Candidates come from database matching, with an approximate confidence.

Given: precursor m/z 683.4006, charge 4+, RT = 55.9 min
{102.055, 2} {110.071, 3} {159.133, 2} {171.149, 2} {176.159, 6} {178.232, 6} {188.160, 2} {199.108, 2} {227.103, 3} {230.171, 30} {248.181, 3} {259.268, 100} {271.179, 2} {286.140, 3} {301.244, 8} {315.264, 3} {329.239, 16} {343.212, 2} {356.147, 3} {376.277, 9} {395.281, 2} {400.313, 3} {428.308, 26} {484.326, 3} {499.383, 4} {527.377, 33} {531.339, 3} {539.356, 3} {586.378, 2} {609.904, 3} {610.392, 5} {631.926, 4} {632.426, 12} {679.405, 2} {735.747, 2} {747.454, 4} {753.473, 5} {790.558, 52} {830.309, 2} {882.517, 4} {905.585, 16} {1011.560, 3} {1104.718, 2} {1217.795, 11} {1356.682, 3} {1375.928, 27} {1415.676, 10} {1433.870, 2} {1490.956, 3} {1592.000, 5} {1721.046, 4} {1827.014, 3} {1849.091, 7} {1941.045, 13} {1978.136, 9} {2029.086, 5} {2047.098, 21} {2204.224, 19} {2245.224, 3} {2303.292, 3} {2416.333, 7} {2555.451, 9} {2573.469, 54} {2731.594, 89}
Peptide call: (tmt)-VVVPEEEETDIK(tmt)NGK(tmt)K(tmt) (90%)
Chemical formula: C110[13C]16H212N24[15N]4O37; Calculated monoisotopic mass: 2729.5986 Da; Share of listed intensity explained: 36%; Source protein: Transcription termination/antitermination protein NusG (nusG, Q06795); Residues: 38-53; Measured neutral mass: 2729.573 Da; Stretches of unproven order: P4-E5, E8-D10, I11-K12, G14-K15
Marked peaks: 376.277: y(1) +K(tmt); 790.558: y(3) +GK(tmt); 1849.091: y(10); 1978.136: y(11) +E; 2204.224: y(13) +PE; 2303.292: y(14) +V; 329.239: b(1) +(tmt)-V; 428.308: b(2) +V; 527.377: b(3) +V; 753.473: b(5) +PE; 882.517: b(6) +E; 1011.560: b(7) +E; 1356.682: b(10) +ETD; 1827.014: b(12) +IK(tmt); 1941.045: b(13) +N; 301.244: a(1); 400.313: a(2); 499.383: a(3); 356.147: internal-PEE; 586.378: internal-DIK(tmt); 102.055: E immonium; 230.171: whole tag

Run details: The sample is from Bacillus subtilis PY79. Sample conditions: strain: PY79; material: mature spores; extract: high pH reversed-phase peptide fraction; fraction: 3. Proteolytic enzyme: trypsin. Mass spectrometer used: Orbitrap Fusion.